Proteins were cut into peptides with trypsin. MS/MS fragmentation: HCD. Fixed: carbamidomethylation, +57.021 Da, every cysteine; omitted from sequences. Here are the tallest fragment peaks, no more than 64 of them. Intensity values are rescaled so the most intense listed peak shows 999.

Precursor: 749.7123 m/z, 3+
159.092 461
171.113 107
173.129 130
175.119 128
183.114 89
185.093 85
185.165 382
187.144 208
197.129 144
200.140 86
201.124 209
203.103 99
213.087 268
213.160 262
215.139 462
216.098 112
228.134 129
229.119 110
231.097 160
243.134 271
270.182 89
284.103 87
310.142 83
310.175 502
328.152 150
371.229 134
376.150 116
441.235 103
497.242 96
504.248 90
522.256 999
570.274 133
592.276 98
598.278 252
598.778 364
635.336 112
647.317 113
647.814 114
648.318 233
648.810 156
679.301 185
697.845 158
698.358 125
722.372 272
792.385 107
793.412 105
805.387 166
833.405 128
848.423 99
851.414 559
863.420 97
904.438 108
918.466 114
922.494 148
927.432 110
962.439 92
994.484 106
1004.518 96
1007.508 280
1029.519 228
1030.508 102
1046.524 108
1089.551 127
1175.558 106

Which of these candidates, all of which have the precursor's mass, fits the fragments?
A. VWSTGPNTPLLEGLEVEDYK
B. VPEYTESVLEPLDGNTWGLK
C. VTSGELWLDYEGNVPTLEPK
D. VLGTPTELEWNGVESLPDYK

VLGTPTELEWNGVESLPDYK (D).

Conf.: 99%
Explained peaks:
ion	m/z
imm(W)	159.092
a2	185.165
b2	213.160
b3	270.182
PTE-H2O internal	310.142
y2	310.175
PTE internal	328.152
b4	371.229
PDY internal	376.150
PTEL internal	441.235
y9(2+)	504.248
y4	522.256
PTELE internal	570.274
y5	635.336
y6	722.372
y7-H2O	833.405
y7	851.414
b9-H2O	922.494
y9	1007.508